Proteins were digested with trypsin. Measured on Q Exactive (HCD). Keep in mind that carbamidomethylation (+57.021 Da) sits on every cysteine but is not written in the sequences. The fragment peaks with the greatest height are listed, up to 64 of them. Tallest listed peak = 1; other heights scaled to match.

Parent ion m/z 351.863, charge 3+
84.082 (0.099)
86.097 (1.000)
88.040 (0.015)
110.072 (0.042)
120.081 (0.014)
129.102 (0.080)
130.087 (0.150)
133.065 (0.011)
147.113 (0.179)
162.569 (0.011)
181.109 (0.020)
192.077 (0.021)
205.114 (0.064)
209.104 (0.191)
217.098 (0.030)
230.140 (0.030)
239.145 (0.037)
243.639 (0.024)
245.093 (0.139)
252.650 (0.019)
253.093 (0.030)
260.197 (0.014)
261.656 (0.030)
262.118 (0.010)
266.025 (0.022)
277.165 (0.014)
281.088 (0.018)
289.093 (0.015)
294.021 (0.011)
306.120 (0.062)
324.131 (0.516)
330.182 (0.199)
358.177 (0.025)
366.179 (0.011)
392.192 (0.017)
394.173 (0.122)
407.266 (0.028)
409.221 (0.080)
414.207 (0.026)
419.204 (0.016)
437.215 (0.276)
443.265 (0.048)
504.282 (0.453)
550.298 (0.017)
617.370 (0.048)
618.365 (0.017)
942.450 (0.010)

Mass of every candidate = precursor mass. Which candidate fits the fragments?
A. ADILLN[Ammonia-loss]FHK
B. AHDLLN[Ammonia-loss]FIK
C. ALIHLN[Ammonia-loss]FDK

Answer: B
Matching the b and y ions to the spectrum gives 1 for A, 10 for B and 1 for C.

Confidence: 90%
Fragment ions:
  86.097 imm. L/I
  324.131 b3
  504.282 y4
  437.215 b4
  209.104 b2
  147.113 y1
  130.087 y1-NH3
  245.093 N[Ammonia-loss]F internal
  84.082 imm. K-NH3
  129.102 y1-H2O
  409.221 a4
  306.120 b3-H2O
  617.370 y5
  110.072 imm. H
  217.098 N[Ammonia-loss]F-CO internal
  253.093 HD internal
  407.266 y3
  358.177 LN[Ammonia-loss]F internal
  181.109 a2
  550.298 b5
  419.204 b4-H2O
  88.040 imm. D
  260.197 y2
  120.081 imm. F
  162.569 b3^2
  366.179 HDL internal